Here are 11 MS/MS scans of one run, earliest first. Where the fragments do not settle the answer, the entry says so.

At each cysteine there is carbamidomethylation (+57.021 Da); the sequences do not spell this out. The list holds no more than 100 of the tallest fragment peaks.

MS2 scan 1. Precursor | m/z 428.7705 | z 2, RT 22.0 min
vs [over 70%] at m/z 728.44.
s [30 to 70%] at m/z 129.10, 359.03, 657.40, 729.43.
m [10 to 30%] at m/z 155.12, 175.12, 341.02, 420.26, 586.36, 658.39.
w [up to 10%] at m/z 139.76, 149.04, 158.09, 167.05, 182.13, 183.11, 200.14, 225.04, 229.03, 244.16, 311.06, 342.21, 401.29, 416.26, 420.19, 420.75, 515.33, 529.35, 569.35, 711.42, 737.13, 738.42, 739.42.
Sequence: KAAANIIR, probability 50% / KAAANILR, probability 50%
Precursor neutral mass: 855.526 Da
Peaks accounted for, assuming the first: y1+ 175.12 | y3+ 401.29 | y4+ 515.33 | y5+ 586.36 | y6+ 657.40 | y7+ 728.44 | b2+ 200.14 | b4+ 342.21 | b6+ 569.35 | y1-NH3+ 158.09 | y7-NH3+ 711.42 | b2-H2O+ 182.13 | b2-NH3+ 183.11 | precursor-NH3++ 420.26

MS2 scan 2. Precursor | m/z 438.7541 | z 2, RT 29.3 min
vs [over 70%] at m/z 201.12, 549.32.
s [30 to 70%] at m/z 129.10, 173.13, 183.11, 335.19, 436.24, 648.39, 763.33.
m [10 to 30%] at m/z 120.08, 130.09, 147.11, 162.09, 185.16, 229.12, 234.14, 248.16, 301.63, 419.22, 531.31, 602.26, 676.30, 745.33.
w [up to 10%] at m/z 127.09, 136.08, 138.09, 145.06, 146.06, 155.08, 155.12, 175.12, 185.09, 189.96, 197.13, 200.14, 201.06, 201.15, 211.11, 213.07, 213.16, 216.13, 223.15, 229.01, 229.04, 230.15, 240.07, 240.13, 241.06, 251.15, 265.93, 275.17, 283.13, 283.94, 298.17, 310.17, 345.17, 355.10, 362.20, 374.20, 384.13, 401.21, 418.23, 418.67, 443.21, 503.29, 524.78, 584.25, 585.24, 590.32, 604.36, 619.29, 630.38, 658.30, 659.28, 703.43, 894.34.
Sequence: EVVLTTSK, probability 99%
Mass error: -3.1 ppm
Protein match: Diacylglycerol kinase zeta (DGKZ, Q13574)
Precursor neutral mass: 875.494 Da
Peaks accounted for: y1+ 147.11 | y2+ 234.14 | y3+ 335.19 | y4+ 436.24 | y5+ 549.32 | y5++ 275.17 | y6+ 648.39 | b2+ 229.12 | y1-H2O+ 129.10 | y1-NH3+ 130.09 | y2-H2O+ 216.13 | y4-H2O+ 418.23 | y5-H2O+ 531.31 | y6-H2O+ 630.38 | b2-H2O+ 211.11 | b3-H2O+ 310.17 | a2+ 201.12 | internal-VL-CO 185.16 | internal-VL 213.16

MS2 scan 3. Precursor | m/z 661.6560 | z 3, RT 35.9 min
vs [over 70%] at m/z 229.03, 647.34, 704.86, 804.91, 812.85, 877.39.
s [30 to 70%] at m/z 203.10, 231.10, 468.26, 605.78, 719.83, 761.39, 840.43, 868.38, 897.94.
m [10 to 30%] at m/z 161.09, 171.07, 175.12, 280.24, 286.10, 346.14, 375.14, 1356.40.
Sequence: STDASLDSGVDVHEARPAR, probability 90%
Mass error: +0.4 ppm
Protein match: Protein FAM171A2 (FAM171A2, A8MVW0)
Precursor neutral mass: 1981.946 Da
Peaks accounted for: y1+ 175.12 | y8++ 468.26 | y12++ 647.34 | y13++ 704.86 | y14++ 761.39 | y15++ 804.91 | y16++ 840.43 | y17++ 897.94 | b2-H2O+ 171.07 | b3-H2O+ 286.10 | a2+ 161.09

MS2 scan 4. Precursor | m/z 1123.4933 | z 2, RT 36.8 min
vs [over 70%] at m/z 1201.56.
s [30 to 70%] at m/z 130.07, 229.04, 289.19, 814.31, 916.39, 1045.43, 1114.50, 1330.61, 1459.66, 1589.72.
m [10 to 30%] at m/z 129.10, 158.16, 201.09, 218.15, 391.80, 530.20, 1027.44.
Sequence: EAAEEKEEEPEAEEEEVAAK, probability 90%
Mass error: -1.7 ppm
Protein match: Neurofilament medium polypeptide (NEFM, P07197)
Precursor neutral mass: 2244.972 Da
Peaks accounted for: y2+ 218.15 | y3+ 289.19 | y11+ 1201.56 | y12+ 1330.61 | y13+ 1459.66 | b2+ 201.09 | b5+ 530.20 | b8+ 916.39 | b9+ 1045.43 | y1-H2O+ 129.10 | b9-H2O+ 1027.44 | precursor-H2O++ 1114.50

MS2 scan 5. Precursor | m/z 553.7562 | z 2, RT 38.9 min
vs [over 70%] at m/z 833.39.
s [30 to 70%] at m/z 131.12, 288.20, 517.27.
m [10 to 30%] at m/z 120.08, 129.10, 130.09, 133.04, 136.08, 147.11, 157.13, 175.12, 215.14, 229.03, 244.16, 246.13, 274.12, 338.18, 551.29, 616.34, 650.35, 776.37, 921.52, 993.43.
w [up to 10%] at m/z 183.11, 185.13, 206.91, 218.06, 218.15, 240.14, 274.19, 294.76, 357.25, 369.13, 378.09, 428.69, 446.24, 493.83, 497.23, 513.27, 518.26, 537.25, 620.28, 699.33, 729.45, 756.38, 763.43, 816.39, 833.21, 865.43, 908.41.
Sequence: LCGCVGGDLR, probability 99%
Mass error: -2.7 ppm
Protein match: Malonate--CoA ligase ACSF3, mitochondrial (ACSF3, Q4G176)
Precursor neutral mass: 1105.498 Da
Peaks accounted for: y1+ 175.12 | y2+ 288.20 | y5+ 517.27 | y6+ 616.34 | y7+ 776.37 | y8+ 833.39 | y9+ 993.43 | b2+ 274.12 | a2+ 246.13 | internal-CG 218.06 | internal-CGC 378.09 | imm C(cam) 133.04

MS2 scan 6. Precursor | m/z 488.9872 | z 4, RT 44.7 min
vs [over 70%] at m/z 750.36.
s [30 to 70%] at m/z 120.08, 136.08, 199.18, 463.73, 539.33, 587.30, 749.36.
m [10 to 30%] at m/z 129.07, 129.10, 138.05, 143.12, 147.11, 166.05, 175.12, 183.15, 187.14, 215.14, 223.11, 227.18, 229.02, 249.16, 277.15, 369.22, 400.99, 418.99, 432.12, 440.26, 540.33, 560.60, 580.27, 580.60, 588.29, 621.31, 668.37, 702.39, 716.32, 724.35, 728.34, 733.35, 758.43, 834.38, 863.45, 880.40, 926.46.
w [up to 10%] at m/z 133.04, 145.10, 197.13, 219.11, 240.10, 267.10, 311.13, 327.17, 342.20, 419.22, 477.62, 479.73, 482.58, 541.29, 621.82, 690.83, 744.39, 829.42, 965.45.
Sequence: LTADSSHYLCHEVAPPR, probability 99%
Mass error: -0.7 ppm
Protein match: Non-receptor tyrosine-protein kinase TYK2 (TYK2, P29597)
Precursor neutral mass: 1951.920 Da
Peaks accounted for: y1+ 175.12 | y3+ 369.22 | y4+ 440.26 | y5+ 539.33 | y6+ 668.37 | y8+ 965.45 | y10++ 621.31 | y12++ 733.35 | y14++ 834.38 | y15+++ 580.27 | b2+ 215.14 | y12-H2O++ 724.35 | b2-H2O+ 197.13 | a2+ 187.14 | imm C(cam) 133.04 | imm Y 136.08 | y15+++ 13C 580.60

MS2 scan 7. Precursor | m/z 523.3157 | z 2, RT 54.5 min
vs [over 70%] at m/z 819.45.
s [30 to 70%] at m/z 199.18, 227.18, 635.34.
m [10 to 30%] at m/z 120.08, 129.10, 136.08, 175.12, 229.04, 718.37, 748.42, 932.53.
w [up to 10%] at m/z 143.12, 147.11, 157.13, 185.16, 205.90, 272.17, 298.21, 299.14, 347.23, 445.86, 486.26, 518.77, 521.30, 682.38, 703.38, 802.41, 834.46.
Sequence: ILAINSSSLK, probability 99%
Mass error: -1.0 ppm
Protein match: Glutamate receptor-interacting protein 1 (GRIP1, Q9Y3R0)
Precursor neutral mass: 1044.617 Da
Peaks accounted for: y1+ 147.11 | y3+ 347.23 | y5+ 521.30 | y6+ 635.34 | y7+ 748.42 | y8+ 819.45 | y9+ 932.53 | b2+ 227.18 | b3+ 298.21 | y1-H2O+ 129.10 | b7-NH3+ 682.38 | a2+ 199.18

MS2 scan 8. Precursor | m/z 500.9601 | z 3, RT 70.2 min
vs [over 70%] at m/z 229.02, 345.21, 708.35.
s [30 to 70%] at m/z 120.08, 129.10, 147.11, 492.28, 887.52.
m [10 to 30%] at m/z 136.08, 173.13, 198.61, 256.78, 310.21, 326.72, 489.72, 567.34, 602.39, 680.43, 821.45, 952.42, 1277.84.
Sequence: LEKPVLLSEFPTK, probability 99%
Mass error: -1.0 ppm
Protein match: Protein phosphatase 1 regulatory inhibitor subunit 16B (PPP1R16B, Q96T49)
Precursor neutral mass: 1499.858 Da
Peaks accounted for: y1+ 147.11 | y3+ 345.21 | y4+ 492.28 | y6+ 708.35 | y7+ 821.45 | b5+ 567.34 | b6+ 680.43 | y1-H2O+ 129.10 | internal-PVL 310.21 | imm F 120.08

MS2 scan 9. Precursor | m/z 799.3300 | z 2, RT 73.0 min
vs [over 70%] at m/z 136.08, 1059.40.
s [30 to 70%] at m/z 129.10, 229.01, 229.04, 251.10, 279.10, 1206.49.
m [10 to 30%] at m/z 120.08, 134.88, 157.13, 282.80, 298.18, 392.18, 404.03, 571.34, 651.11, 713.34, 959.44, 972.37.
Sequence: YDLFSDDYDTSEK, probability 90%
Mass error: -0.8 ppm
Protein match: Synaptojanin-1 (SYNJ1, O43426)
Precursor neutral mass: 1596.645 Da
Peaks accounted for: y8+ 972.37 | y9+ 1059.40 | y10+ 1206.49 | b2+ 279.10 | b3+ 392.18 | y1-H2O+ 129.10 | a2+ 251.10 | imm F 120.08 | imm Y 136.08

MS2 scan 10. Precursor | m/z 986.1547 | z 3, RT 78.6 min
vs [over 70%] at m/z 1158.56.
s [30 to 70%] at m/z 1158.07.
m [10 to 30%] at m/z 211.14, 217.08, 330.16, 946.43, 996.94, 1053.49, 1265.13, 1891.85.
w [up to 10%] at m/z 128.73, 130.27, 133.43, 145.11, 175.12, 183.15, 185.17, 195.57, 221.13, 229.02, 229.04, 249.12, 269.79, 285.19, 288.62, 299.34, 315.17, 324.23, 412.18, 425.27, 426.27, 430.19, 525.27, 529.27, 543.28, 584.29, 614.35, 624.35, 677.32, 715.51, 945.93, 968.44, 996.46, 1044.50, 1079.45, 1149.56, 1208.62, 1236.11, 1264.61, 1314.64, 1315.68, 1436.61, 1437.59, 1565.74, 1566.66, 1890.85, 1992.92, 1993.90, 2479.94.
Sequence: TDIVGGVPIITPTQKEEVNECGESIDR, probability 90%
Mass error: -2.5 ppm
Protein match: Pleckstrin homology domain-containing family A member 1 (PLEKHA1, Q9HB21)
Precursor neutral mass: 2955.442 Da
Peaks accounted for: y1+ 175.12 | y9+ 1079.45 | y12+ 1436.61 | y16+ 1890.85 | y16++ 945.93 | y17++ 996.46 | y20++ 1158.07 | y22++ 1236.11 | y23++ 1264.61 | b2+ 217.08 | b3+ 330.16 | b6+ 543.28 | y18-NH3++ 1044.50 | y20-NH3++ 1149.56 | b6-H2O+ 525.27 | internal-PIIT 425.27 | y20++ 13C 1158.56 | y16+ 13C 1891.85

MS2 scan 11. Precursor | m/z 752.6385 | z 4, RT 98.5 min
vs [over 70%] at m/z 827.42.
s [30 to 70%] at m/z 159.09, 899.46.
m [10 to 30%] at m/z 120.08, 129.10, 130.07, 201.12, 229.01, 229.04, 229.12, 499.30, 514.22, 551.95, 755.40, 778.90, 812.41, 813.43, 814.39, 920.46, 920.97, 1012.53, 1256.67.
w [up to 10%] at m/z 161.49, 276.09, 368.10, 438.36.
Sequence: VELSEQQLQLWPSDVDKLSPTDNLPR, probability 90%
Mass error: -1.6 ppm
Protein match: 2',3'-cyclic-nucleotide 3'-phosphodiesterase (CNP, P09543)
Precursor neutral mass: 3006.525 Da
Peaks accounted for: y4+ 499.30 | y8+ 899.46 | y9+ 1012.53 | y14++ 778.90 | y15++ 827.42 | y15+++ 551.95 | y16++ 920.46 | b2+ 229.12 | b7+ 814.39 | a2+ 201.12 | imm W 159.09 | y16++ 13C 920.97

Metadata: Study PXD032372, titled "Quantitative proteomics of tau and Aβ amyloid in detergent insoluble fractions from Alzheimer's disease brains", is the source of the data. Origin (species): Homo sapiens. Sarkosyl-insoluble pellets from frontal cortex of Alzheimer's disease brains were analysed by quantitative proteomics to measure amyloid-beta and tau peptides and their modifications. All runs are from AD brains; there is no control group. Recorded for this sample: material: frontal cortex; clinical group: Alzheimer's disease. Enzyme: trypsin. The instrument in this experiment was Orbitrap Eclipse; ions were fragmented by HCD.